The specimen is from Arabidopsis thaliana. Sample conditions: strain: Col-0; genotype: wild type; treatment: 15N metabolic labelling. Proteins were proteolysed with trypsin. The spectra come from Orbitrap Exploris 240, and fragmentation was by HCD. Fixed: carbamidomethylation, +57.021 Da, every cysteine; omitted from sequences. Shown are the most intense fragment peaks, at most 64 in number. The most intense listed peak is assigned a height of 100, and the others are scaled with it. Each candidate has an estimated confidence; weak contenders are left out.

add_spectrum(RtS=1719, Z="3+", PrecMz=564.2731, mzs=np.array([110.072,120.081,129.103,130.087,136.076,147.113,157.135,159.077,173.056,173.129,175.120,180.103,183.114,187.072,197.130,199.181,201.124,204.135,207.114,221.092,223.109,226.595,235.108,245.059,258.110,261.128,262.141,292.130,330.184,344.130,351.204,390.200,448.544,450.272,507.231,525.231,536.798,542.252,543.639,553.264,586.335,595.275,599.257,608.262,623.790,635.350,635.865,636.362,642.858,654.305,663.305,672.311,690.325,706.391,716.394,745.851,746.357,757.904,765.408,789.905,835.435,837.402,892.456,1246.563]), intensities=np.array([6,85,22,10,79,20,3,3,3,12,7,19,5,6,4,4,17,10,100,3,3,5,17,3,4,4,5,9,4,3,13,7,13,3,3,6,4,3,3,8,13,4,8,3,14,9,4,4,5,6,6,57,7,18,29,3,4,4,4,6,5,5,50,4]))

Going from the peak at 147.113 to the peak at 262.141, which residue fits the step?
Difference 115.028, in line with aspartate (D) (residue mass 115.027).

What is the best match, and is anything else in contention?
{"ISFPGGGTHFHYGADK": "firm"}

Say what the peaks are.
207.11 (internal SF-CO), 120.08 (F immonium), 136.08 (Y immonium), 672.31 (y13++), 129.10 (y1-H2O), 147.11 (y1), 235.11 (internal SF), 201.12 (b2), 623.79 (y12++), 448.54 (y13+++), 173.13 (a2), 130.09 (y1-NH3), 292.13 (internal YGA), 553.26 (y5), 690.33 (y6), 390.20 (y4), 110.07 (H immonium), 187.07 (internal AD), 663.31 (y13-H2O++), 837.40 (y7), 262.14 (y2), 183.11 (b2-H2O), 330.18 (b3-H2O), 595.28 (y11++), 746.36 (y14++ isotope), 1246.56 (y12), 507.23 (internal PGGGTH), 745.85 (y14++), 159.08 (internal GT), 221.09 (internal YG)